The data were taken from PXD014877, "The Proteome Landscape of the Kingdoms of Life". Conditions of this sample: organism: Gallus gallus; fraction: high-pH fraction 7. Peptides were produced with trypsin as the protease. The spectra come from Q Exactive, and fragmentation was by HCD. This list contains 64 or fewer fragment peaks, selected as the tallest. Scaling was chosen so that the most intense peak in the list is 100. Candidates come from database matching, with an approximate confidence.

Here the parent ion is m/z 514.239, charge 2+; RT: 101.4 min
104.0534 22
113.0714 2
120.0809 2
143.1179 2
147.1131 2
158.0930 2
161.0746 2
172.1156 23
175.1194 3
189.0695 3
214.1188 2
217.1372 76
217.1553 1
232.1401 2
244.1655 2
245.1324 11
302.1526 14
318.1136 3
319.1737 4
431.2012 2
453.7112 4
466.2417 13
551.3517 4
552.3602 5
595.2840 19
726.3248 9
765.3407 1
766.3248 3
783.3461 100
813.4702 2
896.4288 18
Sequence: MLGMEFSGR
Confidence in the match: 0.99
Mods: none; Bond coverage: 8 of 8; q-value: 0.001; Measured neutral mass: 1026.463 Da
Explained peaks: 175.12 (y1 +R), 232.14 (y2 +G), 319.17 (y3 +S), 466.24 (y4 +F), 595.28 (y5 +E), 726.32 (y6 +M), 783.35 (y7 +G), 896.43 (y8 +L), 245.13 (b2 +ML), 302.15 (b3 +G), 158.09 (y1-NH3), 765.34 (y7-H2O), 766.32 (y7-NH3), 217.14 (a2), 161.07 (int. GM-CO), 189.07 (int. GM), 318.11 (int. GME), 104.05 (imm M), 120.08 (imm F)